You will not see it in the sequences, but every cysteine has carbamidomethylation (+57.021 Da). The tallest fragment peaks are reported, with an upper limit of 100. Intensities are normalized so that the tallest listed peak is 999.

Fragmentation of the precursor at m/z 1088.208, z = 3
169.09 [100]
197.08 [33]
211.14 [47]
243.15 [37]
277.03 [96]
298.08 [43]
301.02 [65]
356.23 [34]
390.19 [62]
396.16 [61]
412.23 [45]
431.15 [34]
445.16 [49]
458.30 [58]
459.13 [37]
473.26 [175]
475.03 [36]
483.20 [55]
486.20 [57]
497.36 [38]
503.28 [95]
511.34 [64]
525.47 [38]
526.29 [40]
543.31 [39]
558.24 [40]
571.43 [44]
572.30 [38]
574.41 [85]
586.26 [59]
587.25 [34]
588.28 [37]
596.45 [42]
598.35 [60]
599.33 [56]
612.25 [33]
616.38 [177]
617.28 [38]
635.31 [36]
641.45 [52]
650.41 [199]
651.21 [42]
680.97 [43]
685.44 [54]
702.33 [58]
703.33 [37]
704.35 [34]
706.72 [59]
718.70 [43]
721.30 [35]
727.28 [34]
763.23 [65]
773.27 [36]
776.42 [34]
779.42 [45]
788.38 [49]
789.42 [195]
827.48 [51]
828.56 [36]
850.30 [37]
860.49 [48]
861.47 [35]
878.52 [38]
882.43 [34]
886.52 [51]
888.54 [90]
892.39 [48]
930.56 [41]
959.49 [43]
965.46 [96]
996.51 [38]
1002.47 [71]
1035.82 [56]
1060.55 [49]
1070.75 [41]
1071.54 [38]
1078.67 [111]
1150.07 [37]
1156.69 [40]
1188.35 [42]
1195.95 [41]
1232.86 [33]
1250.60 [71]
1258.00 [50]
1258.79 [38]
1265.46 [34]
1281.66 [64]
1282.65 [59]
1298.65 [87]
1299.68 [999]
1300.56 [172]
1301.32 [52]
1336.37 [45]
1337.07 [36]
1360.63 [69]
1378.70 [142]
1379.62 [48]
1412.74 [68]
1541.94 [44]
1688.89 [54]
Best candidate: FGGQLLSFDIGDQPVFEIPLSNVSQCTTGK(+8.01), probability 99%
Mods: a heavy SILAC label on K30
Theoretical neutral mass: 3261.6107 Da
Share of listed intensity explained: 44%
Cleavages seen: 15 of 29
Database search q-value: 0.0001
Observed mass: 3261.602 Da
Order not fixed by the main ion series: F1-Q4, S7-D9, I10-D12, P14-V15, P19-S21, C26-K30
Marked peaks: 390.19 (b4) | 503.28 (b5) | 574.41 (y5) | 598.35 (b6-H2O) | 616.38 (b6) | 617.28 (b6 13C) | 650.41 (y12^2) | 702.33 (y6) | 789.42 (y7) | 888.54 (y8) | 965.46 (b9) | 1002.47 (y9) | 1060.55 (b10-H2O) | 1078.67 (b10 or b20-H2O^2) | 1250.60 (b12) | 1299.68 (y12) | 1300.56 (y12 13C) | 1378.70 (b13) | 1379.62 (b13 13C) | 1412.74 (y13) | 1541.94 (y14) | 1688.89 (y15)

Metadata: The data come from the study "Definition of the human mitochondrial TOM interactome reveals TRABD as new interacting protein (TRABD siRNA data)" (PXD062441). Species sampled: Homo sapiens. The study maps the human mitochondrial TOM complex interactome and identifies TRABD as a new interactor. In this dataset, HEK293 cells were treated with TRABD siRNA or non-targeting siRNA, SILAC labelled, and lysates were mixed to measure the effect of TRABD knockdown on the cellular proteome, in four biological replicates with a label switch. Sample details: strain: HEK293 Flp-In T-REx; material: whole cell lysate; medium: SILAC DMEM high glucose with 10% dialyzed FBS; time: 72 h after siRNA transfection; silac mix: TRABD siRNA versus non-targeting siRNA. Digestion protease: trypsin. MS instrument: Orbitrap Ascend | fragmentation: HCD. Low-resolution MS/MS; allow 0.5 m/z on fragment masses.